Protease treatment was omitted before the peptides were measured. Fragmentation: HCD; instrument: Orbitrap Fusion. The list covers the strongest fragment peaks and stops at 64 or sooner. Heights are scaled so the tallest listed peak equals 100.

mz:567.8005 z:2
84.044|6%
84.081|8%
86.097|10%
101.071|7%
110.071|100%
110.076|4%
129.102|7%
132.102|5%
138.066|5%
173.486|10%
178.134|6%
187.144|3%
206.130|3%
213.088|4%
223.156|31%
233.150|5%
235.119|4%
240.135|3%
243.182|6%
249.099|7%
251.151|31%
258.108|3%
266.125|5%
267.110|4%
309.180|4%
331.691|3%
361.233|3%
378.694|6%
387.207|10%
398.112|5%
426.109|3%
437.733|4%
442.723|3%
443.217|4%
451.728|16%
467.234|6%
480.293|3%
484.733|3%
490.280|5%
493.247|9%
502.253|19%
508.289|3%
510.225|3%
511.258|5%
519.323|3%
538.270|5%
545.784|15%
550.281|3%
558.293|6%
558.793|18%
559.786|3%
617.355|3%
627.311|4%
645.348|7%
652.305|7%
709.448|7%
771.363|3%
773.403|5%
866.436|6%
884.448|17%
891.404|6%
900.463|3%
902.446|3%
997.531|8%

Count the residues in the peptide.
Residues: 9.

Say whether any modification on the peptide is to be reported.
No reportable modification.

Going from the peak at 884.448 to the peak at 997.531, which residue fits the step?
They sit 113.083 apart, and that matches leucine or isoleucine (L/I) (residue mass 113.084).

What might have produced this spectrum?
HLKEHQETI (confidence 0.99)

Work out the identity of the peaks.
132.102 y1, 233.150 y2, 627.311 y5, 884.448 y7, 997.531 y8, 251.151 b2, 508.289 b4, 645.348 b5, 773.403 b6, 387.207 b6(2+), 902.446 b7, 451.728 b7(2+), 502.253 b8(2+), 866.436 y7-18, 361.233 b3-18, 490.280 b4-18, 378.694 b6-17(2+), 443.217 b7-17(2+), 493.247 b8-18(2+), 223.156 a2, 480.293 a4, 617.355 a5, 558.793 precursor-18(2+), 249.099 int EH-18, 258.108 int QE, 266.125 int HQ, 267.110 int EH, 84.044 E-18 immonium, 84.081 K-17 immonium, 86.097 L/I immonium, 101.071 Q immonium, 110.071 H immonium

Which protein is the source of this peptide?
Centromere-associated protein E (CENPE, Q02224), residues 1243 to 1251.

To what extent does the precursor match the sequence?
A theoretical m/z of 567.7987 puts the error at +3.1 ppm.